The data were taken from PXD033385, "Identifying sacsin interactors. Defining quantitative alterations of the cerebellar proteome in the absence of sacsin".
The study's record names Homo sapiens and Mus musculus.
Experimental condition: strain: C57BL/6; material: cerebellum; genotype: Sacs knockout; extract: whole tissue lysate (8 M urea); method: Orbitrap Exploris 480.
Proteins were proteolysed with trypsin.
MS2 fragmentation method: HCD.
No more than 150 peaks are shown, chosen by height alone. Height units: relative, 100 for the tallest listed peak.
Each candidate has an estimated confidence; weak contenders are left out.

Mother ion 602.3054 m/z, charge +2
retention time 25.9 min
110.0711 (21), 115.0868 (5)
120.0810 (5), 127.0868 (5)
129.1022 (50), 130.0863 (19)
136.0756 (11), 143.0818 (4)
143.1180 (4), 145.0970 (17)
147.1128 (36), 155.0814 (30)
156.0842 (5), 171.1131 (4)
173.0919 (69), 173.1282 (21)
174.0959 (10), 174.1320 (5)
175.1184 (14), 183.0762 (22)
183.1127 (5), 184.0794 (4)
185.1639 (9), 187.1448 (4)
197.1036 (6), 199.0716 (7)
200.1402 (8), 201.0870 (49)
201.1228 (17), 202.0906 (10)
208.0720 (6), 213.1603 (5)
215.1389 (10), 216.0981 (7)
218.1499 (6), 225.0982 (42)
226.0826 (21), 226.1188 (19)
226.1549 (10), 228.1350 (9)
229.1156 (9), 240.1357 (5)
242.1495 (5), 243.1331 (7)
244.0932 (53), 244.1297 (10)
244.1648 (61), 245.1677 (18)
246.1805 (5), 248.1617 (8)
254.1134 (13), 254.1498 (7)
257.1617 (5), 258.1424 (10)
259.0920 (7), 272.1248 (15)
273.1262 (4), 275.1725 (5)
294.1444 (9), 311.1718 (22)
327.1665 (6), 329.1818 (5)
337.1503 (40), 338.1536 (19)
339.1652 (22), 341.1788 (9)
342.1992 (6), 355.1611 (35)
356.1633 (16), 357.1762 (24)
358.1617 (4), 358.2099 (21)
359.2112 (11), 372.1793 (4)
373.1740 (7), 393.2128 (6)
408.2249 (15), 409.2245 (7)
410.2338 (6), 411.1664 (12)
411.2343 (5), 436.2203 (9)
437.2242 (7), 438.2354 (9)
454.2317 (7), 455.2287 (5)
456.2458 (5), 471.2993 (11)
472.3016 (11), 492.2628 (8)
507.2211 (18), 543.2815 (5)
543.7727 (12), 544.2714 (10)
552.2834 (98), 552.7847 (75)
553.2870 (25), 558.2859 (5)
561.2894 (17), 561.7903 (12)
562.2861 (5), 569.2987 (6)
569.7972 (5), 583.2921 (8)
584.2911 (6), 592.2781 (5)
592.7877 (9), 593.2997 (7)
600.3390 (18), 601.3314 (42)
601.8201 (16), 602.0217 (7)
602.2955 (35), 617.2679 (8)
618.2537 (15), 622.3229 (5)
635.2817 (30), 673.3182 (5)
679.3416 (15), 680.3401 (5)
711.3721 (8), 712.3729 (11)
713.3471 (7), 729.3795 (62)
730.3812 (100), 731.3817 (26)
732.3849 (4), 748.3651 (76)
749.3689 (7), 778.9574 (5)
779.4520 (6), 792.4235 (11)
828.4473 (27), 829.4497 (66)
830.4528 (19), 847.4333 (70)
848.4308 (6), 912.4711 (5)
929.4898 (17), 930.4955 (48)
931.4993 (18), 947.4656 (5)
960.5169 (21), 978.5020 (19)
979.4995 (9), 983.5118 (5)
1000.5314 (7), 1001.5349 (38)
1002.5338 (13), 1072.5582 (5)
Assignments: 147.1128: y1+ +K; 218.1499: y2+ +A; 507.2211: y4+ +C[Carbamidomethyl]E; 635.2817: y5+ +Q; 748.3651: y6+ +I; 847.4333: y7+ +V; 960.5169: y8+ +I; 244.0932: b2+ +EN; 357.1762: b3+ +I; 456.2458: b4+ +V; 129.1022: y1-H2O+; 130.0863: y1-NH3+; 200.1402: y2-H2O+; 201.1228: y2-NH3+; 617.2679: y5-H2O+; 618.2537: y5-NH3+; 226.0826: b2-H2O+; 339.1652: b3-H2O+; 438.2354: b4-H2O+; 216.0981: a2+; 329.1818: a3+; 593.2997: precursor-H2O++; 749.3689: y6+ 13C; 848.4308: y7+ 13C
What it could be:
* ENIVIQC[Carbamidomethyl]EAK, almost certain
Mods: carbamidomethylation on C7 | Calculated monoisotopic mass: 1202.5965 Da | Error: -0.2 ppm | Matched intensity: 22% | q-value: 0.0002
Probably co-isolated: EAATVEELNPK/2 at m/z 600.81, with 201.0870: b2+; 244.1648: y2+; 272.1248: b3+; 358.2099: y3+; 373.1740: b4+; 600.3390: y5+; 729.3795: y6+; 828.4473: y7+; 929.4898: y8+; 1000.5314: y9+